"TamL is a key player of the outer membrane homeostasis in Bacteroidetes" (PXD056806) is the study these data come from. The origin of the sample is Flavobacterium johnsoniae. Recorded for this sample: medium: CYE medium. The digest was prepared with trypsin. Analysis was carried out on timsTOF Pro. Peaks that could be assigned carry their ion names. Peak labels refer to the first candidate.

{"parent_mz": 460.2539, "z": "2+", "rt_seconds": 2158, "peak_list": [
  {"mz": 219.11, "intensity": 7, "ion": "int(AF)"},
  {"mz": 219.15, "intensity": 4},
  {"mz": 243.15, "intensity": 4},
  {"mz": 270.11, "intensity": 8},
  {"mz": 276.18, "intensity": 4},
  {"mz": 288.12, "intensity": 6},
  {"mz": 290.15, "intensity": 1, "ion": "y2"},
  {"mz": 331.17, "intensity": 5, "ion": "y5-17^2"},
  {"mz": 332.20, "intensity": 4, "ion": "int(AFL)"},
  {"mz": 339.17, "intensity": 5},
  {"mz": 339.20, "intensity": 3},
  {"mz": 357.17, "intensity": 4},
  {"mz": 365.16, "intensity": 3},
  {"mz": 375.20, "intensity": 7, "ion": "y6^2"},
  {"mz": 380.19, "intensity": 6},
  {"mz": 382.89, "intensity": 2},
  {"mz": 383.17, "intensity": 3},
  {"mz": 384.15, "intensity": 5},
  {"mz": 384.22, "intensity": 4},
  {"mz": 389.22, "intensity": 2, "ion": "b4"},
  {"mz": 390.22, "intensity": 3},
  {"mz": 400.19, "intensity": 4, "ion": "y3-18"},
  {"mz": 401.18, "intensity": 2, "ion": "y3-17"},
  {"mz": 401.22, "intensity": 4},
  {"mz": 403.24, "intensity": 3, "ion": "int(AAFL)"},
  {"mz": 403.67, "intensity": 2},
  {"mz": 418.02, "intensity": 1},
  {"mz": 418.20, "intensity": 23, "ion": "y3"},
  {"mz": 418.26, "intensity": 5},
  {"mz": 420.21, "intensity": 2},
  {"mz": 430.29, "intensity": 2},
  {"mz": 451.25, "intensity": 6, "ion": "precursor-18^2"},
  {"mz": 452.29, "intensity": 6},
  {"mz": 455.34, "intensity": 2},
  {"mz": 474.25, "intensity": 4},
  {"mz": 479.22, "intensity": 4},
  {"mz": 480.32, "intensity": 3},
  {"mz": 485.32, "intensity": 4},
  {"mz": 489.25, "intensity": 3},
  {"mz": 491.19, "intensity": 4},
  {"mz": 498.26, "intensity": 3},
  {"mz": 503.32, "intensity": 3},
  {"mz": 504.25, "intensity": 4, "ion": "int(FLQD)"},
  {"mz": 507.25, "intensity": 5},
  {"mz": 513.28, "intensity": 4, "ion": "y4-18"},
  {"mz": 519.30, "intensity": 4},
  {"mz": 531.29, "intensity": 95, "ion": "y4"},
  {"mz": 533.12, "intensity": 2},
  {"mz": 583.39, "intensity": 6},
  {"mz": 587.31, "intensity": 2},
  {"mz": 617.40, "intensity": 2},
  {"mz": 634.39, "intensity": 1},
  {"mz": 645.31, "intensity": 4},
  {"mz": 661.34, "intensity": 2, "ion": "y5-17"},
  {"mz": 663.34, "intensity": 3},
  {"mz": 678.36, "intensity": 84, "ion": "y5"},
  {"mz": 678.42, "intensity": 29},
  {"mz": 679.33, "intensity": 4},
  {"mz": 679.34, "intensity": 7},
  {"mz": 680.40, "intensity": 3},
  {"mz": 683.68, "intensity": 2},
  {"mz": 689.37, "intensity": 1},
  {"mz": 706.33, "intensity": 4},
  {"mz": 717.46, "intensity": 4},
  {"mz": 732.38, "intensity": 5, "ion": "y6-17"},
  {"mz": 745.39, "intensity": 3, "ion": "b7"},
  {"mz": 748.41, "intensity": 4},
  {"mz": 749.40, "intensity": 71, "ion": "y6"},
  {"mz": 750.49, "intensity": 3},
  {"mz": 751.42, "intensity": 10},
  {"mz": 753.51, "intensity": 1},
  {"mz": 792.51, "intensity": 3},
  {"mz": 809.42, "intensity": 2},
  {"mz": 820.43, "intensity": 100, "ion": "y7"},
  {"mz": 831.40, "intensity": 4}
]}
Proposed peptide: VAAFLQDR (confidence 0.99)
Mods: none
Elemental formula: C41H66N12O12
Calculated monoisotopic mass: 918.4923 Da
Explained intensity: 66%
Bond coverage: 7 of 7
Precursor neutral mass: 918.493 Da